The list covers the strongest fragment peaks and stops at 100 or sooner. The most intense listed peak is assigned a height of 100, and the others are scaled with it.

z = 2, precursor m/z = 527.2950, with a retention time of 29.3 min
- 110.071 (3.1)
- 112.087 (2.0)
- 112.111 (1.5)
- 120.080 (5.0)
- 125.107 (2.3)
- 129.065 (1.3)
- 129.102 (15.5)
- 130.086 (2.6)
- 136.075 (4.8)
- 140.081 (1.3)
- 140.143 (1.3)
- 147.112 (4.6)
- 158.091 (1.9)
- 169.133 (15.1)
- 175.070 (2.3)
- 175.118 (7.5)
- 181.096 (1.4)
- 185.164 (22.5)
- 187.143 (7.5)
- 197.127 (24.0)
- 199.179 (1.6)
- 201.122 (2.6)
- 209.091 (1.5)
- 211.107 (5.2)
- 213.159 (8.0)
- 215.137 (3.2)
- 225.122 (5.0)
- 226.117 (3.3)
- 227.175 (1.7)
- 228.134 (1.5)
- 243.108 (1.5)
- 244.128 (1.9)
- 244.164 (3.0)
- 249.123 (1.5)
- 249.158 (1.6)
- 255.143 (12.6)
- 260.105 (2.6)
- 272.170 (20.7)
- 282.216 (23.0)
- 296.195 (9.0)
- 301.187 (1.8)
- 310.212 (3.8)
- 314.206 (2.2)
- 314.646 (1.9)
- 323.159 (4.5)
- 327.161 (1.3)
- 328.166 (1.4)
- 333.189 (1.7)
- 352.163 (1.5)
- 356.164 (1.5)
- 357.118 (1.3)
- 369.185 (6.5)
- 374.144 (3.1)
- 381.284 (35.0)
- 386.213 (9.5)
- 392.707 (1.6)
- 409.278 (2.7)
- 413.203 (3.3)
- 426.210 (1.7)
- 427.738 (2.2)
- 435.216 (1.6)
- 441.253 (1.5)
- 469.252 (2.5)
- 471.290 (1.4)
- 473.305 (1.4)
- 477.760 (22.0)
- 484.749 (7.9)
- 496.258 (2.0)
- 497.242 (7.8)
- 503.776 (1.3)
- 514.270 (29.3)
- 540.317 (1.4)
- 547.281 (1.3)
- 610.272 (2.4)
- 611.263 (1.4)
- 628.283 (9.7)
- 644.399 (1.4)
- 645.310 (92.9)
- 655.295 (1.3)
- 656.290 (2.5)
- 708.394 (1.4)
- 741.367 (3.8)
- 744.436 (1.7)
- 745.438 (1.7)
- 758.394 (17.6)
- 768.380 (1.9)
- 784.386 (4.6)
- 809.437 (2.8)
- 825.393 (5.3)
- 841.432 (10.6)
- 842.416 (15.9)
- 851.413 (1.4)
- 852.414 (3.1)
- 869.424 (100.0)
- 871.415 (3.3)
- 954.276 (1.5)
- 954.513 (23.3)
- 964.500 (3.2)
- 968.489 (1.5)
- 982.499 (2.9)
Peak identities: 175.118 y1 +R, 272.170 y2 +P, 386.213 y3 +N, 514.270 y4 +Q, 645.310 y5 +M, 323.159 y5(2+), 758.394 y6 +I, 841.432 y7 +T[-18.0106], 954.513 y8 +I, 477.760 y8(2+), 213.159 b2 +VI, 296.195 b3 +T[-18.0106], 409.278 b4 +I, 540.317 b5 +M, 158.091 y1-17, 255.143 y2-17, 369.185 y3-17, 496.258 y4-18, 497.242 y4-17, 249.123 y4-17(2+), 628.283 y5-17, 314.646 y5-17(2+), 741.367 y6-17, 469.252 y8-17(2+), 185.164 a2, 381.284 a4, 169.133 internal-IT[-18.0106]-28, 197.127 internal-IT[-18.0106], 243.108 internal-QN, 260.105 internal-MQ, 310.212 internal-IT[-18.0106]I, 328.166 internal-T[-18.0106]IM, 374.144 internal-MQN, 441.253 internal-IT[-18.0106]IM, 112.087 immonium R-17
Ranking:
  VIT[-18.0106]IMQNPR | strong
Modified residues: dehydration on T3
Elemental formula: C46H80N14O12S
Calculated monoisotopic mass: 1052.5801 Da
From protein: Small ribosomal subunit protein uS13 (RPS18, P62269)
Organism: Homo sapiens
Measured neutral mass: 1052.575 Da

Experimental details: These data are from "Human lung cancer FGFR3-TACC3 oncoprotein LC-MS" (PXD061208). The specimen is from Homo sapiens. Recorded for this sample: strain: A549; material: cell lysate immunoprecipitate; extract: anti-FLAG immunoprecipitation. Digestion: trypsin. Note that the data were acquired on Orbitrap Exploris 480 with HCD fragmentation.